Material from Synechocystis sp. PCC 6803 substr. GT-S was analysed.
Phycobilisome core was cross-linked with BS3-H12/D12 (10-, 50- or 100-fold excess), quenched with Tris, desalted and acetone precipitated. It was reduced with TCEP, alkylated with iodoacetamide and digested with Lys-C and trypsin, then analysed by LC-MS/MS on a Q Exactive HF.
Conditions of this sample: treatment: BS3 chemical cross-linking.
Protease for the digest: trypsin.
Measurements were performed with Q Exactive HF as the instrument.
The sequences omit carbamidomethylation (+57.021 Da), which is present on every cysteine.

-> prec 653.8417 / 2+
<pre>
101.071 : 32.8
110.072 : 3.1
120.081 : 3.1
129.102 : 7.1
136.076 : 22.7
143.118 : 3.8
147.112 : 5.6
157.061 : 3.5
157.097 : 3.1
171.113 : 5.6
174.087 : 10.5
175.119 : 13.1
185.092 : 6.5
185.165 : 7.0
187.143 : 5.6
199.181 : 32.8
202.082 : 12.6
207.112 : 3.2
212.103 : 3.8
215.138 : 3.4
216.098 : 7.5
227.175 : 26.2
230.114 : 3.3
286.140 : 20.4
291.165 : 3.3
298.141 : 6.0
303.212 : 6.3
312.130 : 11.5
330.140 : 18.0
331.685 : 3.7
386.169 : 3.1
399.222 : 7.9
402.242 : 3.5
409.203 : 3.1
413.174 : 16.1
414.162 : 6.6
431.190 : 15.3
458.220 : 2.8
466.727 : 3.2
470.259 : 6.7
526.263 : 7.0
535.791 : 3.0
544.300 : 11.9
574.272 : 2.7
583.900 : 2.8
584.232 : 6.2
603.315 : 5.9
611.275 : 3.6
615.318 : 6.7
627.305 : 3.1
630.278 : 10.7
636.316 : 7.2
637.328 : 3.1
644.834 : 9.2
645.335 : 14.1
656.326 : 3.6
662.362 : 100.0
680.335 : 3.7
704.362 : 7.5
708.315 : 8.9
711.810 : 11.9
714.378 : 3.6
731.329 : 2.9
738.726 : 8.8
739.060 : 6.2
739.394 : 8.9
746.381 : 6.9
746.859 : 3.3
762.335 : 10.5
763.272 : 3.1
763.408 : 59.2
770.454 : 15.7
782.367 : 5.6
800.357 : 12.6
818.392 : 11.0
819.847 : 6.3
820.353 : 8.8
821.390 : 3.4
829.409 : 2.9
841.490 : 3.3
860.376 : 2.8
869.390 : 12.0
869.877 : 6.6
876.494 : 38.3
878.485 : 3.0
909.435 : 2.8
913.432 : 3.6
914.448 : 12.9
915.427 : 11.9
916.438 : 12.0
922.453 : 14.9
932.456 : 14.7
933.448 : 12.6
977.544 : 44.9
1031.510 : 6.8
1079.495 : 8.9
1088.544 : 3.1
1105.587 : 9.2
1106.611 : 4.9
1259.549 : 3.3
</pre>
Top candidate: NSQTLTPYLNR (0.99)
Mods: none
Calculated mass: 1305.6677 Da
Mass error: +0.9 ppm
Explained intensity: 49%
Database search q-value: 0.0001
Species: Synechocystis sp.
Neutral mass: 1305.669 Da
Stretches of unproven order: N1-S2, P7-Y8, L9-N10
Fragment annotation: 662.362 y5 | 763.408 y6 | 977.544 y8 | 876.494 y7 | 101.071 immonium Q | 136.076 immonium Y | 330.140 b3 | 413.174 b4-H2O | 431.190 b4 | 645.335 precursor-NH3²⁺ | 175.119 y1 | 202.082 b2 | 544.300 y9-H2O²⁺ | 312.130 b3-H2O | 174.087 a2 | 644.834 precursor-H2O²⁺ | 1105.587 y9 | 216.098 internal SQ | 526.263 b5-H2O | 746.381 y6-NH3 | 414.162 b4-NH3 | 187.143 internal TL-CO | 212.103 internal QT-H2O | 331.685 y5²⁺ | 402.242 y3 | 215.138 internal TL | 230.114 internal QT | 627.305 b6-H2O